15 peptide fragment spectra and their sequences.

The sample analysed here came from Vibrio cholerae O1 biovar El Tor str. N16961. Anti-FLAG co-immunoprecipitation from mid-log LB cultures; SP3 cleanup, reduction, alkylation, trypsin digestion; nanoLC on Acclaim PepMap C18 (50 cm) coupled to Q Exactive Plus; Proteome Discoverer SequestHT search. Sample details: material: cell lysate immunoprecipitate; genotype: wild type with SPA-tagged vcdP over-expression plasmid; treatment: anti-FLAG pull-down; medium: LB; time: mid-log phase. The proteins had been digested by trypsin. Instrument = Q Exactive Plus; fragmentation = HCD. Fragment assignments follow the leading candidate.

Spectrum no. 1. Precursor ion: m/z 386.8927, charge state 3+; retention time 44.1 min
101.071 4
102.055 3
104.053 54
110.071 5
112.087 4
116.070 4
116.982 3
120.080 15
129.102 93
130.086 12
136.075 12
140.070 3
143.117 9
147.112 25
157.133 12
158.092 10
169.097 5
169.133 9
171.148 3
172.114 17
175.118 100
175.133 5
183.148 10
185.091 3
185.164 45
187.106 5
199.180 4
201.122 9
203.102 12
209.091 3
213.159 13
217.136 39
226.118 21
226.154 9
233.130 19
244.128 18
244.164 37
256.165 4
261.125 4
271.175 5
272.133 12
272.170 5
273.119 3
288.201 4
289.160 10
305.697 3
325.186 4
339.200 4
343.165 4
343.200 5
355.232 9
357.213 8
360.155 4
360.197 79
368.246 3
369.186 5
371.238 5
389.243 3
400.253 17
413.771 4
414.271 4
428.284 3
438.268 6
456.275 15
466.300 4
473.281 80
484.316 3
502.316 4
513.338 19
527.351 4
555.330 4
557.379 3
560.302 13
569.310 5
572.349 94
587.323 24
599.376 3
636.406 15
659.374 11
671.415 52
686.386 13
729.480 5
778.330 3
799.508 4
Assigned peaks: 175.118 = y1; 289.160 = y2; 360.197 = y3; 473.281 = y4; 572.349 = y5; 671.415 = y6; 799.508 = y7; 400.253 = y7^2+; 360.155 = b3; 587.323 = b5; 686.386 = b6; 158.092 = y1-NH3; 272.133 = y2-NH3; 569.310 = b5-H2O; 217.136 = a2; 185.164 = internal VI-CO; 213.159 = internal VI; 244.128 = internal DK; 357.213 = internal LDK; 456.275 = internal LDKV; 104.053 = imm M; 112.087 = imm R-NH3
Candidate sequences:
1. MLDKVVIANR (confidence 0.99)
Modified residues: none
Formula: C50H91N15O14S
Mass error: -2.4 ppm
Species: Vibrio cholerae

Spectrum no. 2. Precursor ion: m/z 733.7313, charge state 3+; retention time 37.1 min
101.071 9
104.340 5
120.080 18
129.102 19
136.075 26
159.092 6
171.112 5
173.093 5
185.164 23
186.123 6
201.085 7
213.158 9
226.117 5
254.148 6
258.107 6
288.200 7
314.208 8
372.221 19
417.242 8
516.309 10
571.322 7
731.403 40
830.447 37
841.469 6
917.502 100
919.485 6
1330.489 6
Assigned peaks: 288.200 = y2; 417.242 = y3; 516.309 = y4; 731.403 = y6; 917.502 = y8; 213.158 = b2; 314.208 = b3; 571.322 = b5; 185.164 = a2; 171.112 = internal GL; 173.093 = internal AE-CO; 201.085 = internal AE; 258.107 = internal AEG; 101.071 = imm Q; 159.092 = imm W
Candidate sequences:
1. VITWAAEGLQNVSVSQVELR (confidence 0.90)
Modified residues: none
Formula: C97H159N27O31
Mass error: +1.2 ppm
Species: Vibrio cholerae

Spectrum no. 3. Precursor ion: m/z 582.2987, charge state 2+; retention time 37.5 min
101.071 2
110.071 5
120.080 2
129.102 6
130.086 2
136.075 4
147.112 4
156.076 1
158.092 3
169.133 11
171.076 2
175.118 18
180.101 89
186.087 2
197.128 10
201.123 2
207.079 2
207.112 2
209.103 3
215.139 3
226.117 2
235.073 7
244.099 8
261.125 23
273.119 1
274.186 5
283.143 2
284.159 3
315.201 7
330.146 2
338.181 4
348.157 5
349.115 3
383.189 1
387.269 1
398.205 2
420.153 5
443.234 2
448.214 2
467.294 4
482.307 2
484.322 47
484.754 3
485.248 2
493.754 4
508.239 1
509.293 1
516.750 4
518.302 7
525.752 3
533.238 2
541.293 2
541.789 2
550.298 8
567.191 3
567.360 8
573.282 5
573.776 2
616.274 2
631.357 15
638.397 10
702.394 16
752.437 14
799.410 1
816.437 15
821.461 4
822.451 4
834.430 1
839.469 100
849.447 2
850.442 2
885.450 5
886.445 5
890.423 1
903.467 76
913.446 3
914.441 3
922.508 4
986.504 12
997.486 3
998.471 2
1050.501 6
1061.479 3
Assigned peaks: 175.118 = y1; 274.186 = y2; 387.269 = y3; 484.322 = y4; 631.357 = y5; 702.394 = y6; 816.437 = y7; 903.467 = y8; 1050.501 = y9; 525.752 = y9^2+; 261.125 = b2; 348.157 = b3; 533.238 = b5; 158.092 = y1-NH3; 467.294 = y4-NH3; 567.360 = y5-CH4SO; 638.397 = y6-CH4SO; 752.437 = y7-CH4SO; 799.410 = y7-NH3; 839.469 = y8-CH4SO; 885.450 = y8-H2O; 886.445 = y8-NH3; 443.234 = y8-H2O^2+; 986.504 = y9-CH4SO; 493.754 = y9-CH4SO^2+; 516.750 = y9-H2O^2+; 197.128 = b2-CH4SO; 284.159 = b3-CH4SO; 330.146 = b3-H2O; 398.205 = b4-CH4SO; 616.274 = b6-CH4SO; 550.298 = parent-CH4SO^2+; 273.119 = internal SNA; 349.115 = internal M[Oxidation]SN; 420.153 = internal M[Oxidation]SNA
Candidate sequences:
1. IM[Oxidation]SNAM[Oxidation]PLVR (confidence 0.99)
Modified residues: oxidation on M2 and oxidation on M6
Formula: C48H86N14O15S2
Mass error: -0.9 ppm
Species: Vibrio cholerae

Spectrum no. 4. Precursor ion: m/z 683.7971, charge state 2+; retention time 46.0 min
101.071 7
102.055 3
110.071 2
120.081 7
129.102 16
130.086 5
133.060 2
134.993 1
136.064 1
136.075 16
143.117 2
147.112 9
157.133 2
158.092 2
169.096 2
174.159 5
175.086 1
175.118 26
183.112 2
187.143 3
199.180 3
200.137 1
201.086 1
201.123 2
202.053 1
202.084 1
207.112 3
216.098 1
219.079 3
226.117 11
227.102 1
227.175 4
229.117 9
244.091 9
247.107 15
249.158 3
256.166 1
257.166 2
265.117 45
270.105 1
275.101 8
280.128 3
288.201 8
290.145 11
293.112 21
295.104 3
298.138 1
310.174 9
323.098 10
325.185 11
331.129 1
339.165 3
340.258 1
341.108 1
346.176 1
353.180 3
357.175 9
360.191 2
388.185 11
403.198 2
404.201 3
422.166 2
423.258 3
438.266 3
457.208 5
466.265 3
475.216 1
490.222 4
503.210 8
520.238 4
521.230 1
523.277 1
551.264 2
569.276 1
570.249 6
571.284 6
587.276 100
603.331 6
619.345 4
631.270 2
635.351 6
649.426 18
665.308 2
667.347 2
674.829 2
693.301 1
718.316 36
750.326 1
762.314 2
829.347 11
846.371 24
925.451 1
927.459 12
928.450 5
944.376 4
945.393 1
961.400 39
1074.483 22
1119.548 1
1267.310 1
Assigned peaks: 175.118 = y1; 290.145 = y2; 490.222 = y4; 587.276 = y5; 718.316 = y6; 846.371 = y7; 961.400 = y8; 1074.483 = y9; 293.112 = b2; 158.092 = y1-NH3; 570.249 = y5-NH3; 829.347 = y7-NH3; 944.376 = y8-NH3; 275.101 = b2-H2O; 388.185 = b3-H2O; 503.210 = b4-H2O; 631.270 = b5-H2O; 762.314 = b6-H2O; 102.055 = a1; 265.117 = a2; 169.096 = internal PA; 201.086 = internal AE; 201.123 = internal LD-CO; 216.098 = internal DQ-CO; 229.117 = internal LD; 244.091 = internal DQ; 280.128 = internal PAE-H2O; 298.138 = internal PAE; 357.175 = internal LDQ; 520.238 = internal YLDQ; 101.071 = imm Q; 136.075 = imm Y
Candidate sequences:
1. EYLDQMPAEDR (confidence 0.99)
Modified residues: none
Formula: C57H87N15O22S
Mass error: -5.4 ppm
Species: Vibrio cholerae

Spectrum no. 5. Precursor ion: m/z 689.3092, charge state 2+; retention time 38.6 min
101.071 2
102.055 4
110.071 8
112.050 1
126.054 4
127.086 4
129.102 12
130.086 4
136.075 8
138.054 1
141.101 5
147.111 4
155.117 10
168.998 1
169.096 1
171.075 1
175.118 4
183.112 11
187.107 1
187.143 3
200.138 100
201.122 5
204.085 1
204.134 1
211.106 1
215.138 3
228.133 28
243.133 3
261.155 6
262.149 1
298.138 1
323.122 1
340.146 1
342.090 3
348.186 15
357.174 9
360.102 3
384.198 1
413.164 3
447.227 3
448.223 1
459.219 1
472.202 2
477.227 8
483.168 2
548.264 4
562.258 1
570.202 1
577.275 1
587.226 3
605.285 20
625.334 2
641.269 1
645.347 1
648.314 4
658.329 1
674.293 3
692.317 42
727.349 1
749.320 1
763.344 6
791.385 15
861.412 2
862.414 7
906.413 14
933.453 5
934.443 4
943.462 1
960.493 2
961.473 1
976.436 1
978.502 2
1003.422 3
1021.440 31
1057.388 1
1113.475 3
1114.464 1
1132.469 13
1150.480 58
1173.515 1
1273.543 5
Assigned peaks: 147.111 = y1; 204.134 = y2; 261.155 = y3; 348.186 = y4; 477.227 = y5; 548.264 = y6; 605.285 = y7; 692.317 = y8; 791.385 = y9; 906.413 = y10; 1021.440 = y11; 1150.480 = y12; 228.133 = b2; 357.174 = b3; 472.202 = b4; 587.226 = b5; 129.102 = y1-H2O; 130.086 = y1-NH3; 187.107 = y2-NH3; 459.219 = y5-H2O; 1003.422 = y11-H2O; 1132.469 = y12-H2O; 211.106 = b2-NH3; 340.146 = b3-NH3; 570.202 = b5-NH3; 200.138 = a2; 215.138 = internal IE-CO; 243.133 = internal IE; 342.090 = internal EDD-H2O; 360.102 = internal EDD; 102.055 = imm E
Candidate sequences:
1. NIEDDVSGAESGGK (confidence 0.99)
Modified residues: none
Formula: C54H88N16O26
Mass error: -1.2 ppm
Species: Vibrio cholerae

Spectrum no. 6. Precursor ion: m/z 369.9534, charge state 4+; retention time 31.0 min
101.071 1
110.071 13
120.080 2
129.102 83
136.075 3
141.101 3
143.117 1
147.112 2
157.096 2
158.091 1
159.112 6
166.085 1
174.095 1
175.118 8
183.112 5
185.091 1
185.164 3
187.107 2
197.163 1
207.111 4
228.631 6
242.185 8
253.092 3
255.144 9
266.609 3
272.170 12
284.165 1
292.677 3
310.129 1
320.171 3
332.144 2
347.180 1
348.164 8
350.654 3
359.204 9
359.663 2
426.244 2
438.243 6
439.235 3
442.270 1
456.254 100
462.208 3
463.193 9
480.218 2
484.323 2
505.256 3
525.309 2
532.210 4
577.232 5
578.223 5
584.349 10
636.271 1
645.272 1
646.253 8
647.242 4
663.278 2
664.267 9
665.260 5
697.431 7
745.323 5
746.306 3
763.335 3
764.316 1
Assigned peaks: 175.118 = y1; 272.170 = y2; 359.204 = y3; 456.254 = y4; 228.631 = y4^2+; 584.349 = y5; 292.677 = y5^2+; 697.431 = y6; 442.270 = y8^2+; 480.218 = b4; 158.091 = y1-NH3; 255.144 = y2-NH3; 438.243 = y4-H2O; 284.165 = y5-NH3^2+; 347.180 = b3-H2O; 348.164 = b3-NH3; 174.095 = b3-H2O^2+; 462.208 = b4-H2O; 463.193 = b4-NH3; 577.232 = b5-NH3; 663.278 = b6-H2O; 664.267 = b6-NH3; 332.144 = b6-H2O^2+; 763.335 = b7-NH3; 101.071 = a1; 157.096 = internal PS-CO; 159.112 = internal SV-CO; 185.091 = internal PS; 187.107 = internal SV; 242.185 = internal LK; 253.092 = internal HD; 110.071 = imm H
Candidate sequences:
1. QVHDNSVLKPSPR (confidence 0.99)
Modified residues: none
Formula: C63H105N21O20
Mass error: +0.0 ppm
Species: Vibrio cholerae

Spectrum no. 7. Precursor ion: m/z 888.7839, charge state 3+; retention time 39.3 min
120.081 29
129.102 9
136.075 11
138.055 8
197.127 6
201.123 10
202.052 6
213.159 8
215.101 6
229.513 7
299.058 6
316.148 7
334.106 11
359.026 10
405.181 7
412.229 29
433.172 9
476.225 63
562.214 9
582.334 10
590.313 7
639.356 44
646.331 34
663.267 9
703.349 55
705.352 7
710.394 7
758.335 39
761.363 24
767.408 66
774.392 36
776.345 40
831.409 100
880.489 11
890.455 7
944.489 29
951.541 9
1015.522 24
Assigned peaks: 476.225 = y4; 646.331 = y6; 703.349 = y7; 774.392 = y8; 831.409 = y9; 944.489 = y10; 1015.522 = y11; 334.106 = b3; 433.172 = b4; 562.214 = b5; 663.267 = b6; 776.345 = b7; 412.229 = y4-CH4SO; 582.334 = y6-CH4SO; 639.356 = y7-CH4SO; 710.394 = y8-CH4SO; 767.408 = y9-CH4SO; 880.489 = y10-CH4SO; 758.335 = b7-H2O; 201.123 = internal IS; 215.101 = internal DV; 316.148 = internal SLD
Candidate sequences:
1. AM[Oxidation]DVETISTGSLSLDIALGAGGLPM[Oxidation]GR (confidence 0.90)
Modified residues: oxidation on M2 and oxidation on M25
Formula: C111H190N30O41S2
Mass error: +5.7 ppm
Species: Vibrio cholerae

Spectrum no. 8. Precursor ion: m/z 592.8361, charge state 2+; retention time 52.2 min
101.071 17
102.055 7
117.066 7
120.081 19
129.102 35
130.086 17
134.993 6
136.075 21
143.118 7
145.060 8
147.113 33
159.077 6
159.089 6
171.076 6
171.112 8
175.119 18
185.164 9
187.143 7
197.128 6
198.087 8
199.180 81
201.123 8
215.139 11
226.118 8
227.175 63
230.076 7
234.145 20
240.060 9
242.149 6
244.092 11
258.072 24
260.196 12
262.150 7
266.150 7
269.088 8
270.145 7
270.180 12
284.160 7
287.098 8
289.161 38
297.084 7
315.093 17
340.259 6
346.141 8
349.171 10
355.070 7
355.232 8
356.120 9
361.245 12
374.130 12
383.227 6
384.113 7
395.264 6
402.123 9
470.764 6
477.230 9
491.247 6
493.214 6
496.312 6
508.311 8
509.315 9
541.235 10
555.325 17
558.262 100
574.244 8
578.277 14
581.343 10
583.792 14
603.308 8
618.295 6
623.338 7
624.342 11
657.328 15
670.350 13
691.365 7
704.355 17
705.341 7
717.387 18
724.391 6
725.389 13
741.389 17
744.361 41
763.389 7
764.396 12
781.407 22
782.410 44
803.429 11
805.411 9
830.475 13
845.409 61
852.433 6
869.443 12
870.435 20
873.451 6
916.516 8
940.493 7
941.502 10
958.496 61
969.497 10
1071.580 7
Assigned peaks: 175.119 = y1; 289.161 = y2; 558.262 = y5; 657.328 = y6; 744.361 = y7; 845.409 = y8; 958.496 = y9; 1071.580 = y10; 227.175 = b2; 340.259 = b3; 541.235 = y5-NH3; 199.180 = a2; 266.150 = internal SVP-H2O; 284.160 = internal SVP; 287.098 = internal GDN
Candidate sequences:
1. ILLTSVPGDNR (confidence 0.99)
Modified residues: none
Formula: C51H89N15O17
Mass error: +1.3 ppm
Species: Vibrio cholerae

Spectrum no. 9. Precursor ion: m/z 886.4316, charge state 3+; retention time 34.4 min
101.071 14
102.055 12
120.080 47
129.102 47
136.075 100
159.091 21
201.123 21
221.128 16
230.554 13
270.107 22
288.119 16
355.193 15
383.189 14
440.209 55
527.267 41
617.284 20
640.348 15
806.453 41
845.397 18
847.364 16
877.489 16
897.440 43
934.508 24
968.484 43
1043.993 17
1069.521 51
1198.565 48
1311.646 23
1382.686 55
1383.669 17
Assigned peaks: 527.267 = y4; 640.348 = y5; 897.440 = y8; 968.484 = y9; 1069.521 = y10; 1198.565 = y11; 1311.646 = y12; 1382.686 = y13; 1043.993 = y21^2+; 288.119 = b3; 270.107 = b3-H2O; 383.189 = b4-H2O; 440.209 = b5-H2O; 102.055 = a1; 201.123 = internal SI
Candidate sequences:
1. EASIGIAM[Oxidation]GGGTDVALETADAALTHNR (confidence 0.90)
Modified residues: oxidation on M8
Formula: C109H181N33O42S
Mass error: -1.2 ppm
Species: Vibrio cholerae

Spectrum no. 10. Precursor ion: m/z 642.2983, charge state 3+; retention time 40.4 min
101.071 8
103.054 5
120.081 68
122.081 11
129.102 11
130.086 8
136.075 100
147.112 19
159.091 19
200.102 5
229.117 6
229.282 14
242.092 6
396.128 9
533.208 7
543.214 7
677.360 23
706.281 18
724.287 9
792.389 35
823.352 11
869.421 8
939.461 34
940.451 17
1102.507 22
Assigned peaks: 147.112 = y1; 677.360 = y6; 792.389 = y7; 939.461 = y8; 1102.507 = y9; 724.287 = b6; 823.352 = b7; 129.102 = y1-H2O; 130.086 = y1-NH3; 706.281 = b6-H2O; 200.102 = internal QA; 101.071 = imm Q; 120.081 = imm F; 136.075 = imm Y; 159.091 = imm W
Candidate sequences:
1. TSDYWAVYFDSMQAIK (confidence 0.90)
Modified residues: none
Formula: C89H125N19O27S
Mass error: +0.9 ppm
Species: Vibrio cholerae

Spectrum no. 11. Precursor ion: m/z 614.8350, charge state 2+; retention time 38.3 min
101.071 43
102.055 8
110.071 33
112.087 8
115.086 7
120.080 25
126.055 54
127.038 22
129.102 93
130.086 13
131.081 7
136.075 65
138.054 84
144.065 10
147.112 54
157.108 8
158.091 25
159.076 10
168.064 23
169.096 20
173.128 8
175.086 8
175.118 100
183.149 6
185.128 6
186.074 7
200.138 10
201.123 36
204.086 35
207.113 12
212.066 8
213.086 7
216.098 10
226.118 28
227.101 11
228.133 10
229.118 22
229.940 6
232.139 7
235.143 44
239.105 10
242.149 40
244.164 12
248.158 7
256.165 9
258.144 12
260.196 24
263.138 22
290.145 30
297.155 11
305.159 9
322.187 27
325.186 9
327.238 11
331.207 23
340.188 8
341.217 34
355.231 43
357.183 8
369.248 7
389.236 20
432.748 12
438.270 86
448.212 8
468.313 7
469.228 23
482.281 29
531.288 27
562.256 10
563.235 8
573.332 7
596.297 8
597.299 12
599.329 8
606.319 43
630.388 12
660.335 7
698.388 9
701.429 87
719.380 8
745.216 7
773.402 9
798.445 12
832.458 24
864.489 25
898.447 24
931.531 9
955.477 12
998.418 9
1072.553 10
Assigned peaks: 175.118 = y1; 331.207 = y3; 531.288 = y5; 660.335 = y6; 773.402 = y7; 1072.553 = y10; 357.183 = b3; 698.388 = b6; 898.447 = b8; 955.477 = b9; 157.108 = y1-H2O; 158.091 = y1-NH3; 469.228 = b9-H2O^2+; 606.319 = parent-NH3^2+; 102.055 = imm E; 112.087 = imm R-NH3
Candidate sequences:
1. RAEVLEAEGVR (confidence 0.99)
Modified residues: none
Formula: C51H89N17O18
Mass error: -1.4 ppm
Species: Vibrio cholerae

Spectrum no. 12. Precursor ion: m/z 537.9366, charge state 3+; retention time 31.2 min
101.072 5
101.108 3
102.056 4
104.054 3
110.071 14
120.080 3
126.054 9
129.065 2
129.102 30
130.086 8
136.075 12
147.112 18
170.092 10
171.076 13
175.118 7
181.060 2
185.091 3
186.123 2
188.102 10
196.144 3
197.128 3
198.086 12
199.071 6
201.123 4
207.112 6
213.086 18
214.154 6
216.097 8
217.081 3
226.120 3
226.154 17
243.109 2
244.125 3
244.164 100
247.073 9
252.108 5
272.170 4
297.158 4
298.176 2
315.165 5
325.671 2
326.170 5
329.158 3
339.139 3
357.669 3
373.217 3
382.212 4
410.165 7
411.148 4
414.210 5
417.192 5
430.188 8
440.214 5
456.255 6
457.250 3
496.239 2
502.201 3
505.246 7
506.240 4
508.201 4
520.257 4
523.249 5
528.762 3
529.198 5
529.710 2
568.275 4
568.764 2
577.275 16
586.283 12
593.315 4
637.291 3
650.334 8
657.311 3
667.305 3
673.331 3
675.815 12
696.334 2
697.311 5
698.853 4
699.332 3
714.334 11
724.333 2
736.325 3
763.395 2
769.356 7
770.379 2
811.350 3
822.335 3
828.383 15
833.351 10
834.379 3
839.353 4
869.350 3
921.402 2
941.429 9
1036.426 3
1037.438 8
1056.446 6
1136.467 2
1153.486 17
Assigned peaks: 147.112 = y1; 244.164 = y2; 650.334 = y12^2+; 698.853 = y13^2+; 216.097 = b2; 129.102 = y1-H2O; 130.086 = y1-NH3; 226.154 = y2-H2O; 198.086 = b2-H2O; 199.071 = b2-NH3; 410.165 = b4-H2O; 411.148 = b4-NH3; 523.249 = b5-H2O; 637.291 = b6-H2O; 675.815 = b13-H2O^2+; 101.072 = a1; 188.102 = a2; 315.165 = internal DKA; 326.170 = internal PDI; 430.188 = internal DKAD; 440.214 = internal PDIN
Candidate sequences:
1. QSPDINQGVDKADPK (confidence 0.90)
Modified residues: none
Formula: C67H110N20O26
Mass error: -1.3 ppm
Species: Vibrio cholerae

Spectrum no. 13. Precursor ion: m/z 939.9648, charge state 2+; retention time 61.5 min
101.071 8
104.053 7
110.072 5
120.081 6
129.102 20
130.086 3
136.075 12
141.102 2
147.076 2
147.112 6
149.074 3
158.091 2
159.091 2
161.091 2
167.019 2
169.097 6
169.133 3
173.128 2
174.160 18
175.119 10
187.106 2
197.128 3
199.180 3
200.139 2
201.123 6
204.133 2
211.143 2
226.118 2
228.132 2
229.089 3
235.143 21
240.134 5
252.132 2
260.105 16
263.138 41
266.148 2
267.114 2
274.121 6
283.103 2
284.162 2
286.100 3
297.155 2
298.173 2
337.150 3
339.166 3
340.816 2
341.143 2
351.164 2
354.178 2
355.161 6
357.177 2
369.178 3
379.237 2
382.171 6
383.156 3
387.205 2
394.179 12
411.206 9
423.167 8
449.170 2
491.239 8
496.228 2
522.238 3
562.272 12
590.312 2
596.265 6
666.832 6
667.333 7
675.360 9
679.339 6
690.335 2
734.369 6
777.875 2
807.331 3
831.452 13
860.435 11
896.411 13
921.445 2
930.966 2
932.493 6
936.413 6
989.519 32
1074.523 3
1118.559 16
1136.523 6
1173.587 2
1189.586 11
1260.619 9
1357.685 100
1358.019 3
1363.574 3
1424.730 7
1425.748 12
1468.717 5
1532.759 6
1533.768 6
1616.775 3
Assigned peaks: 175.119 = y1; 491.239 = y5; 562.272 = y6; 675.360 = y7; 831.452 = y9; 932.493 = y10; 989.519 = y11; 1118.559 = y12; 1189.586 = y13; 1260.619 = y14; 1357.685 = y15; 679.339 = y15^2+; 1616.775 = y17; 263.138 = b2; 394.179 = b3; 522.238 = b4; 690.335 = b6; 158.091 = y1-NH3; 1468.717 = y16-NH3; 734.369 = y16-H2O^2+; 235.143 = a2; 930.966 = parent-H2O^2+; 141.102 = internal PA-CO; 169.097 = internal PA; 226.118 = internal QP; 240.134 = internal PAA; 260.105 = internal MQ; 297.155 = internal QPA; 369.178 = internal PAAE; 423.167 = internal YMQ; 101.071 = imm Q; 104.053 = imm M; 136.075 = imm Y
Candidate sequences:
1. VYMQPAAEGTGVIAGGAMR (confidence 0.99)
Modified residues: none
Formula: C80H131N23O25S2
Mass error: +1.2 ppm
Species: Vibrio cholerae

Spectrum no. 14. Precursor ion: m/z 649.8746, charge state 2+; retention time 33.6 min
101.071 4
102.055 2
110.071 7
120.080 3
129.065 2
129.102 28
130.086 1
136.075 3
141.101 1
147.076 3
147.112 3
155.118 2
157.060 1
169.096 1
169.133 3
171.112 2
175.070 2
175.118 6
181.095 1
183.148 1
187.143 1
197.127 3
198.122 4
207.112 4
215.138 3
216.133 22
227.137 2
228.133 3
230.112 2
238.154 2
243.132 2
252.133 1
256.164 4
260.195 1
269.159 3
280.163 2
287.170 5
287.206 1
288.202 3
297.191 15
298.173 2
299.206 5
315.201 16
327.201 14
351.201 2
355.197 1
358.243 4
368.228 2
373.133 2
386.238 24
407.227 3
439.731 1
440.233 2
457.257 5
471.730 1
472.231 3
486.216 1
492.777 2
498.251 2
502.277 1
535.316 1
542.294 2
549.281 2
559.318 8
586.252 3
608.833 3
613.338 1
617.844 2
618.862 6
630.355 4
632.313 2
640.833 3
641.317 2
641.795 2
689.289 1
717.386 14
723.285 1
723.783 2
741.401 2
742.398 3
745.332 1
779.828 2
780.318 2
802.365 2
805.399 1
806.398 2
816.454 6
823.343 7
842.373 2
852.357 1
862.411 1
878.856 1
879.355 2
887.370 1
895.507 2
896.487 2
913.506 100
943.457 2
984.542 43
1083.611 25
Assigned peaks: 175.118 = y1; 559.318 = y5; 630.355 = y6; 717.386 = y7; 816.454 = y8; 913.506 = y9; 457.257 = y9^2+; 984.542 = y10; 492.777 = y10^2+; 1083.611 = y11; 216.133 = b2; 315.201 = b3; 386.238 = b4; 542.294 = y5-NH3; 896.487 = y9-NH3; 198.122 = b2-H2O; 297.191 = b3-H2O; 298.173 = b3-NH3; 368.228 = b4-H2O; 287.206 = a3; 358.243 = a4; 141.101 = internal AP-CO; 169.096 = internal AP; 169.133 = internal PV-CO; 171.112 = internal VA; 197.127 = internal PV; 299.206 = internal KVA; 355.197 = internal APVS
Candidate sequences:
1. SKVAPVSAPVTSR (confidence 0.99)
Modified residues: none
Formula: C56H99N17O18
Mass error: -0.6 ppm
Species: Vibrio cholerae

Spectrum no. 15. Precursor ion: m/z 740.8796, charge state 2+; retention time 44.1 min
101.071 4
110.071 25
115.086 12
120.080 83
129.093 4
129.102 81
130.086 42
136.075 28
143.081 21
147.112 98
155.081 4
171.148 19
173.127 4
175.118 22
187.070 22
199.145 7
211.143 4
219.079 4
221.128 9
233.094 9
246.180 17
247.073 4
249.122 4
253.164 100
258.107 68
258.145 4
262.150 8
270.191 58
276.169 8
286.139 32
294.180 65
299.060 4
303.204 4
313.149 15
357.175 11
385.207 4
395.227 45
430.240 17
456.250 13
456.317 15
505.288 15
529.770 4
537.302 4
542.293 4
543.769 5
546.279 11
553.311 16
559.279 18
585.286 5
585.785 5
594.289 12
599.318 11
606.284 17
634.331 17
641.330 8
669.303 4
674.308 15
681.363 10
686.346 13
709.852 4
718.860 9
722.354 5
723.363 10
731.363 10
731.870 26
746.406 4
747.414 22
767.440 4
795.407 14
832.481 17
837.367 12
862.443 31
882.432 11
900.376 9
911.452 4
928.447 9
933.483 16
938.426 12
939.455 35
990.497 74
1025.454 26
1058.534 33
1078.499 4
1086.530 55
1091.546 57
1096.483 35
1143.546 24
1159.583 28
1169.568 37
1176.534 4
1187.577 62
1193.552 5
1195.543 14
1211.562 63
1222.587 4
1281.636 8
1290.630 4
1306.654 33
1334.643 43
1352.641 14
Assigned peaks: 147.112 = y1; 294.180 = y2; 395.227 = y3; 542.293 = y4; 599.318 = y5; 686.346 = y6; 928.447 = y8; 1211.562 = y11; 606.284 = y11^2+; 270.191 = b2; 553.311 = b5; 681.363 = b6; 795.407 = b7; 882.432 = b8; 939.455 = b9; 1086.530 = b10; 543.769 = b10^2+; 1187.577 = b11; 594.289 = b11^2+; 1334.643 = b12; 129.102 = y1-H2O; 130.086 = y1-NH3; 276.169 = y2-H2O; 1193.552 = y11-H2O; 253.164 = b2-NH3; 1169.568 = b11-H2O; 585.286 = b11-H2O^2+; 1058.534 = a10; 1159.583 = a11; 1306.654 = a12; 731.870 = parent-H2O^2+; 155.081 = internal PG; 187.070 = internal GE; 221.128 = internal FT-CO; 249.122 = internal FT; 258.107 = internal EQ; 101.071 = imm Q; 120.080 = imm F; 585.785 = b11-H2O^2+ iso1
Candidate sequences:
1. IRPGEQNSGFTFK (confidence 0.99)
Modified residues: none
Formula: C66H101N19O20
Mass error: -1.6 ppm
Species: Vibrio cholerae